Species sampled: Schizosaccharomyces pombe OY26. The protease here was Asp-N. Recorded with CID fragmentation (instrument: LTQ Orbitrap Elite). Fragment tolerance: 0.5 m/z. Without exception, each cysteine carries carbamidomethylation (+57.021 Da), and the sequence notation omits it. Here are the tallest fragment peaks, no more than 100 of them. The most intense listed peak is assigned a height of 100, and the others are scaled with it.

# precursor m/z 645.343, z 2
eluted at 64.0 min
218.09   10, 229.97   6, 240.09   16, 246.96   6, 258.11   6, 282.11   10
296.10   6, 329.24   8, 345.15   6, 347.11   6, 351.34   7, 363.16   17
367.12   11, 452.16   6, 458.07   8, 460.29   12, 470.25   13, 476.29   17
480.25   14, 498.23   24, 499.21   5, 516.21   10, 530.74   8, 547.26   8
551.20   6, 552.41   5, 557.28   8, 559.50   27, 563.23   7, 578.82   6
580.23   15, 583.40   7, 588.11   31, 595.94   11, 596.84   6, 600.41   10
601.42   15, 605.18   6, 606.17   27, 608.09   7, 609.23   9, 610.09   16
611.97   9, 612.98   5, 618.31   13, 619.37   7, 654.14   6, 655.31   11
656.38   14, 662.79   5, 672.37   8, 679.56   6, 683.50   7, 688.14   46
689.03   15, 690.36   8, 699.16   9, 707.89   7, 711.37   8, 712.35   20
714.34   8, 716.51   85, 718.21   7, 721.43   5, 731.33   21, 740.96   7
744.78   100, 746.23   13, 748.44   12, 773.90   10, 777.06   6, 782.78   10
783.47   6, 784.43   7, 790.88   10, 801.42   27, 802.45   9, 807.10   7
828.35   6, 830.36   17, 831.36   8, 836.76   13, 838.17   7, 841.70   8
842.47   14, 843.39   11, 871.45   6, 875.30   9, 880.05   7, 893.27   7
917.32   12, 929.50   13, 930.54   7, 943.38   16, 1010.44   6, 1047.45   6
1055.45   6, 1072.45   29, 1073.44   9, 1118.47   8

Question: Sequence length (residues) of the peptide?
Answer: Length: 11 residues.

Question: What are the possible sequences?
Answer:
1. DNMKEIVLEKA (confidence 99%)

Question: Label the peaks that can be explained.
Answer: y2 = 218.09 | b2 = 229.97 | y3 = 347.11 | y4 = 460.29 | y9++ = 530.74 | y10++ = 588.11 | b5 = 618.31 | y6 = 672.37 | b6-NH3 = 714.34 | b6 = 731.33 | y7-H2O = 783.47 | y7-NH3 = 784.43 | y7 = 801.42 | y7 iso1 = 802.45 | b7 = 830.36 | b7 iso1 = 831.36 | y8 = 929.50 | y8 iso1 = 930.54 | b8 = 943.38 | b9-NH3 = 1055.45 | b9 = 1072.45 | b9 iso1 = 1073.44

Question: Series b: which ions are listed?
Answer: b2, b5, b6, b7, b8 and b9.

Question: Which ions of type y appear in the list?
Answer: y2, y3, y4, y6, y7, y8, y9 and y10.

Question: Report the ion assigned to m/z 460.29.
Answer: The identity of the m/z 460.29 peak is y4: the last 4 residues (LEKA), charge 1+.